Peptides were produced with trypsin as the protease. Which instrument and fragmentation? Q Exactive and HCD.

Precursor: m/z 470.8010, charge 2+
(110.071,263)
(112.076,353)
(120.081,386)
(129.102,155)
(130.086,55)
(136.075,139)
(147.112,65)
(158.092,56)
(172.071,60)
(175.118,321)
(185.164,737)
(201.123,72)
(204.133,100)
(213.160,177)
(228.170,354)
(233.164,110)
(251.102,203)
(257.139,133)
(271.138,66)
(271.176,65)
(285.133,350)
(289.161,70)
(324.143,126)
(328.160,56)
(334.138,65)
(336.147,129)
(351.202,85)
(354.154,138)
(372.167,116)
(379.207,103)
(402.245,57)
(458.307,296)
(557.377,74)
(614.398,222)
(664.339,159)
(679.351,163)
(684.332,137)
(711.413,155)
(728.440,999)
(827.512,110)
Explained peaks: 175.118 -> y1 +R, 458.307 -> y4 +GIL, 557.377 -> y5 +V, 614.398 -> y6 +G, 728.440 -> y7 +N, 827.512 -> y8 +V, 213.160 -> b2 +LV, 158.092 -> y1-17, 271.176 -> y2-17, 711.413 -> y7-17, 185.164 -> a2, 172.071 -> int. NG, 271.138 -> int. VNG, 328.160 -> int. NGVG
Peptide call: LVNGVGILR
P(correct): 0.99
Formula: C42H77N13O11
Precursor mass error: +1.0 ppm
Matched intensity: 45%
Cleavages seen: 6 of 8
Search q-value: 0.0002
Observed mass: 939.587 Da